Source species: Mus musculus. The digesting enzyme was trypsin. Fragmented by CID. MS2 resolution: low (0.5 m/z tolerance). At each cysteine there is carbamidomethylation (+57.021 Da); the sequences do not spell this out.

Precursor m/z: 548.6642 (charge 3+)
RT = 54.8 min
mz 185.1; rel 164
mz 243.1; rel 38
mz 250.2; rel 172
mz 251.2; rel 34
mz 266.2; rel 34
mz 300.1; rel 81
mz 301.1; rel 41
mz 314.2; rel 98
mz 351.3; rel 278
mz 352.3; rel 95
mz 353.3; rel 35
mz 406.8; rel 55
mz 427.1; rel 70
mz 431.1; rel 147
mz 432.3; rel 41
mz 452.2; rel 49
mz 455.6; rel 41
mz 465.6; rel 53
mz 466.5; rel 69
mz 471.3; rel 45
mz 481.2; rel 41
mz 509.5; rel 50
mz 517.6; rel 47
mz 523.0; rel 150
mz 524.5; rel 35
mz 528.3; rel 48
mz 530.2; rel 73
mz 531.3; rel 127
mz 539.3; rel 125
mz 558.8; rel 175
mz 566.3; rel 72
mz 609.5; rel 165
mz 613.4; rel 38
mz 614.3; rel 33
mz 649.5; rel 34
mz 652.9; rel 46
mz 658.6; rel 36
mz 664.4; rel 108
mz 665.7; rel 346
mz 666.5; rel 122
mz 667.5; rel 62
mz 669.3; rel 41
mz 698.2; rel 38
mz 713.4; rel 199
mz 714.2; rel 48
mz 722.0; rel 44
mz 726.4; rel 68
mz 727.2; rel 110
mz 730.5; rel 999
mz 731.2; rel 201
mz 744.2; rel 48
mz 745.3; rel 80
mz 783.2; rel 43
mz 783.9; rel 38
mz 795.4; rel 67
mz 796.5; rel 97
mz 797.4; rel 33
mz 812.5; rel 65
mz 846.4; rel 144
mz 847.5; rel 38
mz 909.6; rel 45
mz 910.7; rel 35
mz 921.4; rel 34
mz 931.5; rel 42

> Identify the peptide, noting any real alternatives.
* ALELTGLK[Label:13C(6)]VFGNEIK[Label:13C(6)], 0.99

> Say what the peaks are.
* 266.2 = y2
* 566.3 = y5
* 713.4 = y6
* 812.5 = y7
* 558.8 = y10++
* 609.5 = y11++
* 665.7 = y12++
* 730.5 = y13++
* 185.1 = b2
* 314.2 = b3
* 528.3 = b5
* 931.5 = b9
* 466.5 = b9++
* 531.3 = b10-NH3++ or b10-H2O++
* 714.2 = y6 13C

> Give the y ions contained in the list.
y2, y5, y6, y7, y10, y11, y12 and y13.

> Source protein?
Nucleolin (Ncl, P09405), residues 365 to 379.

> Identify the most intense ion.
The identity of the m/z 730.5 peak is y13++: the last 13 residues (ELTGLKVFGNEIK), charge 2+.

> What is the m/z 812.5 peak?
Ion y7 is the peak at m/z 812.5: the last 7 residues (VFGNEIK), charge 1+.